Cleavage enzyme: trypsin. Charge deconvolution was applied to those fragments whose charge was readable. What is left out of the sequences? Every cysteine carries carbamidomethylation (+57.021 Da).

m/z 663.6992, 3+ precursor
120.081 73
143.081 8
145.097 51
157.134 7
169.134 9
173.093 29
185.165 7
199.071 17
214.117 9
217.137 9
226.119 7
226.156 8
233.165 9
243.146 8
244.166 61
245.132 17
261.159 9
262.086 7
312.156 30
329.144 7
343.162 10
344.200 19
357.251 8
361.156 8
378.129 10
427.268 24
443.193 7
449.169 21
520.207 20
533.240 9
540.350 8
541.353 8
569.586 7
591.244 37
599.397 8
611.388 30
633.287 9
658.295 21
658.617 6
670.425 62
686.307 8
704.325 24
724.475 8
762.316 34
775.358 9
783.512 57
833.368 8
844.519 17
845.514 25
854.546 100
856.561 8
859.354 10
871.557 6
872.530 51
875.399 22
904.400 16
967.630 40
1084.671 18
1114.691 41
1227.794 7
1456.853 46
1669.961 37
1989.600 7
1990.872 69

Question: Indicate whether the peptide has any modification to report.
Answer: Yes, specifically oxidation on M3.

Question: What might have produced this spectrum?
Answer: TAM[Oxidation]NVNDIFLAIANKLPK
How sure: 99%

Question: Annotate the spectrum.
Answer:
120.081  immonium F
145.097  a2
173.093  b2
226.156  y2-H2O
233.165  int. IF-CO
243.146  int. NK
244.166  y2
261.159  int. IF
262.086  int. M[Oxidation]N
329.144  int. VND
343.162  int. NDI
357.251  y3
361.156  int. M[Oxidation]NV
427.268  int. IANK
443.193  int. NVND
533.240  b5
599.397  y5
670.425  y6
762.316  b7
783.512  y7
854.546  y8
875.399  b8
967.630  y9
1114.691  y10
1227.794  y11
1456.853  y13
1669.961  y15

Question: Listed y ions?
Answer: y2, y3, y5, y6, y7, y8, y9, y10, y11, y13 and y15.

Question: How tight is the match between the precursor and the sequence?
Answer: Theoretical m/z = 663.6994, thus error = -0.4 ppm.

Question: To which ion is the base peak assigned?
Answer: The ion observed at m/z 854.546 is y8. It represents the last 8 residues (AIANKLPK), charge 1+.